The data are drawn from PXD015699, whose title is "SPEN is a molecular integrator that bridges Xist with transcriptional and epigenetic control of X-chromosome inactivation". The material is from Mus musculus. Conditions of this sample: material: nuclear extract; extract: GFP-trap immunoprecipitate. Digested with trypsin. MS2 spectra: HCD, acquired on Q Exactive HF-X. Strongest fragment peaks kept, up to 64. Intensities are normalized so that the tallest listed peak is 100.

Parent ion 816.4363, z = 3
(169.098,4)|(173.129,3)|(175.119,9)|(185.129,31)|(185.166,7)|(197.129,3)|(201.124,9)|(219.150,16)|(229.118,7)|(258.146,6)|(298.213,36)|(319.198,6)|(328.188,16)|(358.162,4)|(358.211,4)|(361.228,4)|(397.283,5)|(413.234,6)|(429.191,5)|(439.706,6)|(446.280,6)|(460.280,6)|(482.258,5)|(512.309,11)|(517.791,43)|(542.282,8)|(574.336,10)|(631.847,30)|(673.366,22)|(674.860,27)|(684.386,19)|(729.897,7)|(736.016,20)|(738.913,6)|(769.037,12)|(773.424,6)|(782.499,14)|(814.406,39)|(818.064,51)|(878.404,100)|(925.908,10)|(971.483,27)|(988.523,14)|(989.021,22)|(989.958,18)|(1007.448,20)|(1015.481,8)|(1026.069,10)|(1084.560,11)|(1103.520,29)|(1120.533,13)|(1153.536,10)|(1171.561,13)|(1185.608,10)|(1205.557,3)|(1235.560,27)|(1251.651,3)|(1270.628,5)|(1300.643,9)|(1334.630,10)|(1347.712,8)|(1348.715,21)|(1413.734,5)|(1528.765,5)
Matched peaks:
y3 +TAK: 319.198
y4 +Y: 482.258
y9: 971.483
y10 +L: 1084.560
y11 +T: 1185.608
y12 +D: 1300.643
y13 +L: 1413.734
y14 +D: 1528.765
b8: 782.499
b9 2+ +H: 460.280
b10 2+ +D: 517.791
b11 2+ +L: 574.336
b12 2+ +D: 631.847
b14 2+ +TL: 738.913
y2-NH3: 201.124
b13-H2O 2+: 673.366
b14-H2O 2+: 729.897
b15-H2O 2+: 773.424
internal LSG: 258.146
Candidate peptides:
  RALVAIGTHDLDTLSGPFTYTAK 0.90
PTMs: none | Explained intensity: 25% | Cleavages seen: 9 of 22 | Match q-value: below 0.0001 | Protein: Phenylalanine--tRNA ligase beta subunit (Farsb, Q9WUA2) | Neutral mass: 2446.287 Da | Order not shown by the fragments: R1-T8, S15-T19, T21-K23
Another precursor seems to contribute: AILVDLEPGTM[+15.9949]DSVR/2 at m/z 816.42, with y1 175.119, b2 185.129, b3 298.213, b4 397.283, b5 512.309, y8 878.404, y9 1007.448, y10 1120.533, y11 1235.560, y12 1334.630